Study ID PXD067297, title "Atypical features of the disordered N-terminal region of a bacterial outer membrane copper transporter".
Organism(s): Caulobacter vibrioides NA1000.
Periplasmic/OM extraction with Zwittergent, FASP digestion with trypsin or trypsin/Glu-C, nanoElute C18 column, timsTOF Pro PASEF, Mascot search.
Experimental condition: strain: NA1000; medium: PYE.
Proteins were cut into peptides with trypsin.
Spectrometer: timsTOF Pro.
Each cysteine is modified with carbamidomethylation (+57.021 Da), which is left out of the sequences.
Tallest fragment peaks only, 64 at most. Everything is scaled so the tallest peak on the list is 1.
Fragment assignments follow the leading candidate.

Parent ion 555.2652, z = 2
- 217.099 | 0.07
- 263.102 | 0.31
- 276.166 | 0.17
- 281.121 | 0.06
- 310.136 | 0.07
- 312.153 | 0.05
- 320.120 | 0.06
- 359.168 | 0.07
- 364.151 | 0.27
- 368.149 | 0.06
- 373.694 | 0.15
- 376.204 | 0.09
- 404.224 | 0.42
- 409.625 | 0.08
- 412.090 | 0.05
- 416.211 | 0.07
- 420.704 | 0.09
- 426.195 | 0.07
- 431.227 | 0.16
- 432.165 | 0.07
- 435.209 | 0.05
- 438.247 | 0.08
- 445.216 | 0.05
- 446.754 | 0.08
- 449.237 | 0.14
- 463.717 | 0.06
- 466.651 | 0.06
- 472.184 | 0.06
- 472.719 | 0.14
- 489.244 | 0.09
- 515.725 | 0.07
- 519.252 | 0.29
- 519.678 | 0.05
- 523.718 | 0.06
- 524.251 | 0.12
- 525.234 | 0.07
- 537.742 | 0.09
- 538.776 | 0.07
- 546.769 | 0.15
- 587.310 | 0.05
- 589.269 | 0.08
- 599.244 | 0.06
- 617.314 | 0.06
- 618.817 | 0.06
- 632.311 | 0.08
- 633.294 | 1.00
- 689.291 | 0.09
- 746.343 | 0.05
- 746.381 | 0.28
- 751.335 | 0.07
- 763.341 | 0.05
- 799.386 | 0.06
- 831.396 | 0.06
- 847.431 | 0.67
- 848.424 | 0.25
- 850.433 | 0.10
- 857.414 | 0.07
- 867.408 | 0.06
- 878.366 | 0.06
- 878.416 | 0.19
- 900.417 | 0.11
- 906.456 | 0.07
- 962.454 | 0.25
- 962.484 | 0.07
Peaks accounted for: 276.166: y2, 404.224: y4, 519.252: y5, 633.294: y6, 746.381: y7, 373.694: y7++, 847.431: y8, 962.454: y9, 263.102: b2, 364.151: b3, 472.719: y9-H2O++
Candidates, best first:
- FDTLNDGATR 0.65
- FDTINDGATR 0.35